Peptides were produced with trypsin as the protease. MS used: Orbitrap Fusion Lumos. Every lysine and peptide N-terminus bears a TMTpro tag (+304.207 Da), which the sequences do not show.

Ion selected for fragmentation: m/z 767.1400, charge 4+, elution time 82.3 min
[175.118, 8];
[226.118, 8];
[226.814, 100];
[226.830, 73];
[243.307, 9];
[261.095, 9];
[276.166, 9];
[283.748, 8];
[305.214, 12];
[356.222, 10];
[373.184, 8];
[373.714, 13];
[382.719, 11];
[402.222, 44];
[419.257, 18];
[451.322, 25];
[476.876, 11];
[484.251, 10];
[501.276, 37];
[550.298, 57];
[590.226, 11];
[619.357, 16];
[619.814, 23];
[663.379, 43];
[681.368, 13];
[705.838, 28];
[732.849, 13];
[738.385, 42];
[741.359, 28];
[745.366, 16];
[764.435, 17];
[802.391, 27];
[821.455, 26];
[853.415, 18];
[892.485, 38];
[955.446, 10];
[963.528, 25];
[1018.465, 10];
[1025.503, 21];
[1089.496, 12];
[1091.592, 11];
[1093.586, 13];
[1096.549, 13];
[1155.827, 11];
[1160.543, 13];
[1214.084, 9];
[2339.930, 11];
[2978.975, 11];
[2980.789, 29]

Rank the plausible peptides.
NMITGAAQM[+15.9949]DGAILVVAATDGPM[+15.9949]PQTR
Certainty: very high, 99%

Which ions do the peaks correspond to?
y1: 175.118
y2: 276.166
whole tag: 305.214
y6(2+): 373.184
b1: 419.257
y4-NH3: 484.251
y4: 501.276
b2: 550.298
b3: 663.379
y6-CH4SO: 681.368
y7-CH4SO: 738.385
y6: 745.366
b4: 764.435
y7: 802.391
b5: 821.455
y8-CH4SO: 853.415
b6: 892.485
b7: 963.528
y9: 1018.465
y10-CH4SO: 1025.503
y10: 1089.496
b8: 1091.592
y11: 1160.543

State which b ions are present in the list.
b1, b2, b3, b4, b5, b6, b7 and b8.